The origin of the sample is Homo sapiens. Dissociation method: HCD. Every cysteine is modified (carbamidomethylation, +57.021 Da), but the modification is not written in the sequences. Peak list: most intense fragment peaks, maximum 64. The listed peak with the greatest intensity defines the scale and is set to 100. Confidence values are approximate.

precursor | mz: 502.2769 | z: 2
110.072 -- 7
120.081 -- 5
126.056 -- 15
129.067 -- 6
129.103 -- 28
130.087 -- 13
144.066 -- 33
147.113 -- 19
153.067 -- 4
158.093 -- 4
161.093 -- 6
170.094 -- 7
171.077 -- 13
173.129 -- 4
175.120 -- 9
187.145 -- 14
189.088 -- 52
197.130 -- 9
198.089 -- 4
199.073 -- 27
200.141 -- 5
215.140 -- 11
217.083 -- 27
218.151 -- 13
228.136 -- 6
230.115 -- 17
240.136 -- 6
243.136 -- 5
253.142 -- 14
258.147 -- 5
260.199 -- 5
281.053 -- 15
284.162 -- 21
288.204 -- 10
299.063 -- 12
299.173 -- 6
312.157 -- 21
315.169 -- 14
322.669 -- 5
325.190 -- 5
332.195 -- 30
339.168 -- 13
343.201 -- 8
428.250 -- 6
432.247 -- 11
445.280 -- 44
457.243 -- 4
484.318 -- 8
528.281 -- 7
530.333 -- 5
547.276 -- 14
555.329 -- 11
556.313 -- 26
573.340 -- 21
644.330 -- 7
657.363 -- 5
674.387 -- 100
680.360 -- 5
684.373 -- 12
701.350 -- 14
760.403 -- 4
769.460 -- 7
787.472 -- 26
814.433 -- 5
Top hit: DTLTQLNAK
Assignment confidence: 90%
Could also be: none found
Modifications: none; Formula: C42H74N12O16; Precursor mass error: +4.7 ppm; Bonds covered: 7 of 8; Observed mass: 1002.539 Da; Stretches of unproven order: D1-T2
Identified fragments: y1 at 147.113 | y2 at 218.151 | y3 at 332.195 | y4 at 445.280 | y5 at 573.340 | y6 at 674.387 | y7 at 787.472 | b2 at 217.083 | y1-H2O at 129.103 | y1-NH3 at 130.087 | y2-H2O at 200.141 | y3-NH3 at 315.169 | y4-NH3 at 428.250 | y5-NH3 at 556.313 | y6-NH3 at 657.363 | y7-H2O at 769.460 | b2-H2O at 199.073 | b3-H2O at 312.157 | a2 at 189.088 | int(TL-CO) at 187.145 | int(TL-H2O) at 197.130 | int(TL) at 215.140 | int(LN) at 228.136 | int(TQ) at 230.115 | int(LNA) at 299.173 | int(LTQ-H2O) at 325.190 | int(LTQ) at 343.201 | int(TQLN) at 457.243